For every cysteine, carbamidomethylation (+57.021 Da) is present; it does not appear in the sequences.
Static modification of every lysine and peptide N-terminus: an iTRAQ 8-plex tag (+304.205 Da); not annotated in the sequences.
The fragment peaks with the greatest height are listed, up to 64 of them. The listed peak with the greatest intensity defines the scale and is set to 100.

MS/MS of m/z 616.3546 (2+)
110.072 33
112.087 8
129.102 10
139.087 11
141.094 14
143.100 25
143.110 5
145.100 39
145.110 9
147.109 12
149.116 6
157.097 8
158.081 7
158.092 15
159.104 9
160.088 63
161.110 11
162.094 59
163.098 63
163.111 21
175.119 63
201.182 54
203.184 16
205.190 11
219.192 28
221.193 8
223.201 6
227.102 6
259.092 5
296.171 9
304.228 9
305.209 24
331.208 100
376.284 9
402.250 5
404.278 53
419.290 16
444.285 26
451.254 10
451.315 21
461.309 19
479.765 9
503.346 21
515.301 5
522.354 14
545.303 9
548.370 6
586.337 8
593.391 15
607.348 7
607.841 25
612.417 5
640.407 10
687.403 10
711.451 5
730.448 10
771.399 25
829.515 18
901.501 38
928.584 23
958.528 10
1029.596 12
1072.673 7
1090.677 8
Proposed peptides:
* RPEVDGVR, 90%
Chemical formula: C45[13C]7H90N17[15N]O16
Mass error: -3.3 ppm
Share of listed intensity explained: 29%
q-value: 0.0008
Protein's organism: Homo sapiens
Precursor neutral mass: 1230.695 Da
Order not fixed by the main ion series: P2-E3, V4-D5
Fragment assignments: imm. R-NH3 = 112.09; y1-NH3 = 158.09; y1 = 175.12; y3 = 331.21; b5^2 = 451.25; b1 = 461.31; b6^2 = 479.77; y5 = 545.30; p-H2O^2 = 607.35; p-NH3^2 = 607.84; b3 = 687.40; y7 = 771.40; b5 = 901.50; b6 = 958.53

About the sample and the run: Origin (species): Homo sapiens. The sample: material: uterosacral ligament connective tissue. Enzymatic digestion was performed using trypsin. The measurements were made on Q Exactive.